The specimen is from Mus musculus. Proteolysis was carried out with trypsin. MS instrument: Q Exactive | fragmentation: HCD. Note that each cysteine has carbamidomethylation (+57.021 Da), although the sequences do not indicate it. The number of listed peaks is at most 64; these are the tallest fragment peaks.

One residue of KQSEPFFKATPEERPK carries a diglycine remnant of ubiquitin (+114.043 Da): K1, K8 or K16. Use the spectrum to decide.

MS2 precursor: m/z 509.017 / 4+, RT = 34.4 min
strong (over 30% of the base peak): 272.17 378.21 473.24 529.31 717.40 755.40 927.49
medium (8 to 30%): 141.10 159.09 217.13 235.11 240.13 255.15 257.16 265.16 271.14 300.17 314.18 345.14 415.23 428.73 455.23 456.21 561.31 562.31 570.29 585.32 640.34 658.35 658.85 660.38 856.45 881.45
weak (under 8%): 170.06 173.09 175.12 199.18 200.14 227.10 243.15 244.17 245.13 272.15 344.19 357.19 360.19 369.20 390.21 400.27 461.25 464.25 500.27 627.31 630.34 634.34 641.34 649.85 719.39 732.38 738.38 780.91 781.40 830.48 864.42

It is on K8, making the peptide KQSEPFFK(gg)ATPEERPK. What is seen for b4 at 473.24, b5 at 570.29 and y10(2+) at 658.85 fits K8 and does not fit K1. Looking at y6(2+) at 378.21, y6 at 755.40 and y8 at 927.49, the match is with K8, not with K16.

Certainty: 0.99
Labelled peaks: 244.17 y2, 400.27 y3, 529.31 y4, 265.16 y4(2+), 658.35 y5, 755.40 y6, 378.21 y6(2+), 856.45 y7, 428.73 y7(2+), 927.49 y8, 464.25 y8(2+), 585.32 y9(2+), 658.85 y10(2+), 732.38 y11(2+), 780.91 y12(2+), 257.16 b2, 344.19 b3, 473.24 b4, 570.29 b5, 864.42 b7, 640.34 y5-18, 738.38 y6-17, 369.20 y6-18(2+), 649.85 y10-18(2+), 240.13 b2-17, 455.23 b4-18, 456.21 b4-17, 173.09 int AT, 217.13 int PF-28, 227.10 int EP, 245.13 int PF, 314.18 int K(gg)A, 345.14 int QSE, 390.21 int FK(gg), 415.23 int K(gg)AT, 461.25 int FK(gg)A